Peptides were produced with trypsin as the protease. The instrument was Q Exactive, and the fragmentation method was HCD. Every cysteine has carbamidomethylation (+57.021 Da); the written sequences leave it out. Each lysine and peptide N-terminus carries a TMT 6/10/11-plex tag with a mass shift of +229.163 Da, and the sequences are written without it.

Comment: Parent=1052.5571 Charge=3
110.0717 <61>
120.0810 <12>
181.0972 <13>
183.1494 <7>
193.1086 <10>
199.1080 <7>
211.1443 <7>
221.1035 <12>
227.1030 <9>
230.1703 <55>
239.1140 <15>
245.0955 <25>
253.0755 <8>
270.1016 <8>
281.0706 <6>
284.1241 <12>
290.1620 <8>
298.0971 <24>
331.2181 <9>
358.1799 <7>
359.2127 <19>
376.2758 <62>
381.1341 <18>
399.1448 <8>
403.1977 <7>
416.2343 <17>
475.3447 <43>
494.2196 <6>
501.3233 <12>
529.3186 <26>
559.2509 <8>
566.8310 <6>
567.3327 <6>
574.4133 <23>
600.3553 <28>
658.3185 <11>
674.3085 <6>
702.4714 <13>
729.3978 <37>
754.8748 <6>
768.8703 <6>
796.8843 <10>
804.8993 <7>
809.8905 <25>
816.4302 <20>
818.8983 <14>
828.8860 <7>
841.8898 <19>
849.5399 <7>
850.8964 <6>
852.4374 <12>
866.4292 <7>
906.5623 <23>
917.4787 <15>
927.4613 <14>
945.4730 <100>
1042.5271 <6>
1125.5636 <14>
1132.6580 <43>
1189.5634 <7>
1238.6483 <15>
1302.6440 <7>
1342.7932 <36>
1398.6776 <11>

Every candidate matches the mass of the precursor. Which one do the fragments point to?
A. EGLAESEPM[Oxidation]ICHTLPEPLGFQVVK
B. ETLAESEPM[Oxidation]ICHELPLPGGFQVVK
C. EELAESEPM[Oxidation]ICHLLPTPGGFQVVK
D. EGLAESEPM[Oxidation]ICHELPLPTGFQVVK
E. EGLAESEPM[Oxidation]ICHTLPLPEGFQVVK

E (EGLAESEPM[Oxidation]ICHTLPLPEGFQVVK).

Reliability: 99%
Explained peaks: 110.0717 = immonium H, 120.0810 = immonium F, 183.1494 = internal LP-CO, 199.1080 = internal EP-CO, 211.1443 = internal LP, 221.1035 = internal HT-H2O, 227.1030 = internal EP, 230.1703 = cleaved tag, 239.1140 = internal HT, 245.0955 = internal PM[Oxidation], 270.1016 = internal CH-CO, 284.1241 = internal PEG, 298.0971 = internal CH, 331.2181 = a_1+, 358.1799 = internal PM[Oxidation]I, 359.2127 = b_1+, 376.2758 = y_1+, 381.1341 = internal CHT-H2O, 399.1448 = internal CHT, 416.2343 = b_2+, 475.3447 = y_2+, 501.3233 = a_3+, 529.3186 = b_3+, 559.2509 = internal PEGFQ, 566.8310 = y_8++, 567.3327 = y_8++ iso1, 574.4133 = y_3+, 600.3553 = b_4+, 658.3185 = internal PEGFQV, 702.4714 = y_4+, 729.3978 = b_5+, 816.4302 = b_6+, 841.8898 = b_13-H2O++, 849.5399 = y_5+, 850.8964 = b_13++, 906.5623 = y_6+, 917.4787 = a_7+, 927.4613 = b_7-H2O+, 945.4730 = b_7+, 1042.5271 = b_8+, 1125.5636 = b_18++, 1132.6580 = y_8+, 1189.5634 = b_9+, 1238.6483 = b_10-CH4SO+, 1302.6440 = b_10+, 1342.7932 = y_10+, 1398.6776 = b_11-CH4SO+